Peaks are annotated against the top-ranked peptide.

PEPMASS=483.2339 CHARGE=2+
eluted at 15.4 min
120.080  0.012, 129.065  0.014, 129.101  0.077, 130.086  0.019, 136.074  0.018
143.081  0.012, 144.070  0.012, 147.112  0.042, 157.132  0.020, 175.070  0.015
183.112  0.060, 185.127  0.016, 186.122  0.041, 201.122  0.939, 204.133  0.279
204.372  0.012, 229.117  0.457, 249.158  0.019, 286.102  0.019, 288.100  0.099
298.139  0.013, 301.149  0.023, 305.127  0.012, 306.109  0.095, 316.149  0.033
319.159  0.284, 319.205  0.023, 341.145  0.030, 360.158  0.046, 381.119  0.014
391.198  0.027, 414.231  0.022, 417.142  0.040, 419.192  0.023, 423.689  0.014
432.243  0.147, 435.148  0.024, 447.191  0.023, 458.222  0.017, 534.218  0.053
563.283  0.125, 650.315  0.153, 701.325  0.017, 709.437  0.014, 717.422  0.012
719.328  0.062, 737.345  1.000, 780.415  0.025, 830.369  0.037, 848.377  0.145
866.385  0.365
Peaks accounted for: [(147.112, "y1"), (204.133, "y2"), (650.315, "y6"), (737.345, "y7"), (229.117, "b2"), (316.149, "b3"), (447.191, "b4"), (129.101, "y1-18"), (130.086, "y1-17"), (186.122, "y2-18"), (719.328, "y7-18"), (298.139, "b3-18"), (201.122, "a2"), (419.192, "a4")]
Suggested sequence: LDSMVSEGK
Est. probability: 90%
Close rivals: none found
Theoretical neutral mass: 964.4535 Da | Mass error: -0.3 ppm | Explained intensity: 62% | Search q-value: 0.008 | From protein: Dedicator of cytokinesis protein 3 (DOCK3, Q8IZD9) | Residues: 1143-1151

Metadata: Cleavage enzyme: trypsin. Fragmentation: HCD; instrument: Orbitrap Exploris 480.